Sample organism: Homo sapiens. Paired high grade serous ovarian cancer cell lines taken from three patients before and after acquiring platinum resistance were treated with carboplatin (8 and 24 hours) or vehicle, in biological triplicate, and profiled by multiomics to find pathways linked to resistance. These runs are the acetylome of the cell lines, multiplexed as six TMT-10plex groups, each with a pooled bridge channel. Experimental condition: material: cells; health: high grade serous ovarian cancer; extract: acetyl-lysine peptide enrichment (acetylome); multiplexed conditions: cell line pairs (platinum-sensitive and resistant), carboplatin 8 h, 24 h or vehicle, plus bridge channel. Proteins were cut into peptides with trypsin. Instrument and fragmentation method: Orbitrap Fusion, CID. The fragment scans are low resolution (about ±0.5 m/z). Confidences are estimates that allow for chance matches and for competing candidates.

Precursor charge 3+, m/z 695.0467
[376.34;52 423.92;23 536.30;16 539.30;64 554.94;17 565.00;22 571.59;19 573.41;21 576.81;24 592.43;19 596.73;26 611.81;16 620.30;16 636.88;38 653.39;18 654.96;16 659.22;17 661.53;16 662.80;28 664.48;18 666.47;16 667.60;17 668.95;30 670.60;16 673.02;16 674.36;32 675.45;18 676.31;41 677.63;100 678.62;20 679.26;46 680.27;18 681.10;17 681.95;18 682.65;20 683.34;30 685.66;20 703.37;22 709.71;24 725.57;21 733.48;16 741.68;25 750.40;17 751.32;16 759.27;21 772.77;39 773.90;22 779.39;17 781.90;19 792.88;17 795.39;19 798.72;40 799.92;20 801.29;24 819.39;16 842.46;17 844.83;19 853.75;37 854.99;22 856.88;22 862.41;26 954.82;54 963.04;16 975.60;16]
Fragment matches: 376.34 -> y1 +K(tmt), 539.30 -> y2 +Y, 676.31 -> y3 +H, 554.94 -> y6^2+ +FDK(ac), 733.48 -> b4, 862.41 -> b5 +E, 975.60 -> b6 +I, 772.77 -> b10^2+
Candidates:
  (tmt)-DIFQEIFDK(ac)HYK(tmt)	firm, 99%
Mods: a TMT 6/10/11-plex tag on the N-terminus, acetylation on K9 and a TMT 6/10/11-plex tag on K12 | Explained intensity: 17% | Cleavages seen: 6 of 11 | Precursor neutral mass: 2082.118 Da | Order taken from the database: D1-Q4, F7-K9